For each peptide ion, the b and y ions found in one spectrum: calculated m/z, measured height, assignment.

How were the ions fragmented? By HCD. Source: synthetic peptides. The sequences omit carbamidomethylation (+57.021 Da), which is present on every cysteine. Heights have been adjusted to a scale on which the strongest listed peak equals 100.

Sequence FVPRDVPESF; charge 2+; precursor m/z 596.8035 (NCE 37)
1027.521 [6] = b9
946.463 [64] = y8
940.489 [35] = b8
849.410 [3] = y7
811.446 [3] = b7
714.393 [28] = b6
615.325 [50] = b5
500.298 [6] = b4
479.214 [9] = y4
382.161 [2] = y3
357.700 [2] = b6++
253.118 [43] = y2
247.144 [8] = b2
166.086 [100] = y1

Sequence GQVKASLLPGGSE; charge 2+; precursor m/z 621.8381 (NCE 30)
1095.616 [1] = b12
1057.589 [2] = y11
1008.584 [3] = b11
958.520 [2] = y10
951.562 [1] = b10
797.488 [35] = b8
684.404 [10] = b7
571.320 [4] = b6
559.272 [6] = y6
484.288 [5] = b5
446.188 [100] = y5
413.251 [1] = b4
349.135 [3] = y4
292.114 [3] = y3
285.156 [4] = b3
235.092 [11] = y2
186.087 [8] = b2
148.060 [18] = y1

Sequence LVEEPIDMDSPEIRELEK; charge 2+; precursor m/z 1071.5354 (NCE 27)
1800.868 [5] = y15
1671.826 [36] = y14
1461.689 [19] = y12
1346.662 [26] = y11
1215.622 [13] = y10
1100.595 [41] = y9
1042.476 [14] = b9
1014.993 [8] = y17++
1013.563 [17] = y8
998.483 [11] = b17++
965.459 [35] = y16++
900.938 [34] = y15++
836.417 [100] = y14++
796.409 [12] = b7
787.467 [10] = y6
681.382 [7] = b6
674.383 [9] = y5
471.245 [24] = b4
389.239 [4] = y3
342.202 [25] = b3
276.155 [5] = y2
213.160 [30] = b2
147.113 [3] = y1

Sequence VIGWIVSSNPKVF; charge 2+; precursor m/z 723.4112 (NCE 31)
1346.747 [3] = y12
1233.663 [88] = y11
1176.641 [11] = y10
990.562 [80] = y9
956.520 [2] = b9
877.478 [100] = y8
778.409 [70] = y7
691.377 [19] = y6
604.345 [10] = y5
569.345 [24] = b5
490.302 [73] = y4
456.261 [76] = b4
393.250 [6] = y3
270.181 [45] = b3
265.155 [11] = y2
213.160 [89] = b2
166.086 [10] = y1

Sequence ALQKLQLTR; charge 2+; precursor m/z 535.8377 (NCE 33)
896.556 [1] = b8
886.547 [54] = y7
795.509 [2] = b7
758.488 [84] = y6
682.425 [3] = b6
630.393 [100] = y5
554.366 [11] = b5
517.309 [52] = y4
500.319 [24] = y8++
443.777 [23] = y7++
441.282 [4] = b4
389.251 [18] = y3
379.748 [16] = y6++
313.187 [17] = b3
276.167 [12] = y2
185.128 [31] = b2
175.119 [16] = y1

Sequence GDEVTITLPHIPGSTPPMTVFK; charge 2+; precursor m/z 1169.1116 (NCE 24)
1722.925 [10] = y16
1508.793 [100] = y14
1176.626 [60] = b11
1161.597 [90] = y11
1083.087 [10] = y20++
1063.542 [10] = b10
861.966 [10] = y16++
829.430 [20] = b8
819.443 [20] = y7
754.900 [20] = y14++